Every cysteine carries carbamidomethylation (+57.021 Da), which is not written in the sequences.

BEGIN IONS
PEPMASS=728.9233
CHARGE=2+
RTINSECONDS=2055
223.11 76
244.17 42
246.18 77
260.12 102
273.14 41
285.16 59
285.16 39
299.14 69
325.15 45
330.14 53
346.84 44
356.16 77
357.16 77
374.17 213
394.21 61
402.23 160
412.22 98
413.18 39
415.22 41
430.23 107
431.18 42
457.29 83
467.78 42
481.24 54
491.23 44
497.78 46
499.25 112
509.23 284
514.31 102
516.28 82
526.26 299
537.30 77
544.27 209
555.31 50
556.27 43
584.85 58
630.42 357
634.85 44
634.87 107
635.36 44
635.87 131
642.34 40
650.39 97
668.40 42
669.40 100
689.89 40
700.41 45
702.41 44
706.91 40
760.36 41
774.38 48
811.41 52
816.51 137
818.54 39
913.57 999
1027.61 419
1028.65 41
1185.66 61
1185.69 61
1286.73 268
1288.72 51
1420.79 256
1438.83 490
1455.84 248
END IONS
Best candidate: GLTGTNPSVGTIIVK
Posterior probability: 99%
Monoisotopic mass: 1455.8297 Da | Precursor mass error: +1.6 ppm | Backbone bonds with an ion: 8 of 14 | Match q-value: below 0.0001 | Source protein: Riboflavin biosynthesis protein RibD (ribD, Q57DY3) | Residues: 31-45
Annotation: 913.57 y9 | 1027.61 y10 | 630.42 y6 | 526.26 b6-H2O | 1286.73 y13 | 374.17 internal TGTN | 544.27 b6 | 402.23 a5 | 816.51 y8 | 430.23 b5 | 634.87 y13-H2O++ | 514.31 y10++ | 412.22 b5-H2O | 457.29 y9++ | 246.18 y2 | 1185.69 y12 | 555.31 internal PSVGTI | 700.41 y14++ | 635.36 y13-NH3++ | 244.17 a3

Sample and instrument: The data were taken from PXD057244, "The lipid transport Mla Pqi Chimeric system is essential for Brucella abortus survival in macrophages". The sample was obtained from Brucella abortus. Sample conditions: material: cell lysate; extract: Strep-tag affinity pull-down of MpcA (MagStrep XT beads). Digestion of the proteins employed trypsin. Instrument | timsTOF Pro.